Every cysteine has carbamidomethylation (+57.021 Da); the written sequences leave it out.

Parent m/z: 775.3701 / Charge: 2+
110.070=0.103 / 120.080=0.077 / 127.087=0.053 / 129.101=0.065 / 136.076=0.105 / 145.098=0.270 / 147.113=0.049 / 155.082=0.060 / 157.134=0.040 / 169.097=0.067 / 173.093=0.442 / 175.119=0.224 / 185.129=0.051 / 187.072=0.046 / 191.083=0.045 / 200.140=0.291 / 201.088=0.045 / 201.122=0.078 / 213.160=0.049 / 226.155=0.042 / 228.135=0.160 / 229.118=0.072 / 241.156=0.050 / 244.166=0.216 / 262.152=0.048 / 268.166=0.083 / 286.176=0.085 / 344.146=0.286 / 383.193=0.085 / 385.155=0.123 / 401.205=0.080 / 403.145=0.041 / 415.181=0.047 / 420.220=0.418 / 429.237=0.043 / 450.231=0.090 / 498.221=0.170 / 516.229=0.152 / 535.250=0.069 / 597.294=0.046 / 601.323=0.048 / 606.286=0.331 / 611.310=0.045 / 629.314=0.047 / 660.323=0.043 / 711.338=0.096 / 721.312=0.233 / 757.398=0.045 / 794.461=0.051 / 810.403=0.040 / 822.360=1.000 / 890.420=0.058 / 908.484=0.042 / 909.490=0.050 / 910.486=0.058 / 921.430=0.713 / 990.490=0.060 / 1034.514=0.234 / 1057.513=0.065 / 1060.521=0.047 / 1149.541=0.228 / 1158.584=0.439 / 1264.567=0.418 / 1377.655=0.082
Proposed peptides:
#1 TALDDLVTDADGTSR - 0.99
Mods: none
Elemental formula: C62H104N18O28
Theoretical neutral mass: 1548.7267 Da
Mass error: -0.7 ppm
Explained intensity: 69%
Backbone bonds with an ion: 12 of 14
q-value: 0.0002
Protein: NmrA-like family protein (SRIMR7_26220, A0ABY3Z6B0)
Protein positions: 174-188
Order not shown by the fragments: T1-A2, G12-T13
Matched peaks:
145.10: a2
155.08: b2-H2O
157.13: internal-AL-CO
173.09: b2
175.12: y1
185.13: internal-AL
187.07: internal-DA
213.16: internal-LV
229.12: internal-LD
262.15: y2
268.17: b3-H2O
286.18: b3
344.15: internal-LDD
383.19: b4-H2O
401.21: b4
403.15: internal-TDAD
415.18: internal-ALDD
420.22: y4
429.24: internal-DLVT
498.22: b5-H2O
516.23: b5
535.25: y5
601.32: a6
606.29: y6
611.31: b6-H2O
629.31: b6
721.31: y7
822.36: y8
921.43: y9
1034.51: y10
1149.54: y11
1264.57: y12
1377.66: y13

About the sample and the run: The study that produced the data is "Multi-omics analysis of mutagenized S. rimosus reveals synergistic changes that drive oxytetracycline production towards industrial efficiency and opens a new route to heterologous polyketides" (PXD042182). The sample originates from Streptomyces rimosus subsp. rimosus. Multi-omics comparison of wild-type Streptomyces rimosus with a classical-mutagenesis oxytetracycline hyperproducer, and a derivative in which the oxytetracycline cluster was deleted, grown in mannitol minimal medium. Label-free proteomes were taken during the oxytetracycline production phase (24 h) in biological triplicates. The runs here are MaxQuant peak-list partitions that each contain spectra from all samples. Sample conditions: material: cells. Protein cleavage by trypsin. Recorded on Q Exactive HF. Fragment peaks have been charge-reduced to 1+ wherever their charge could be determined.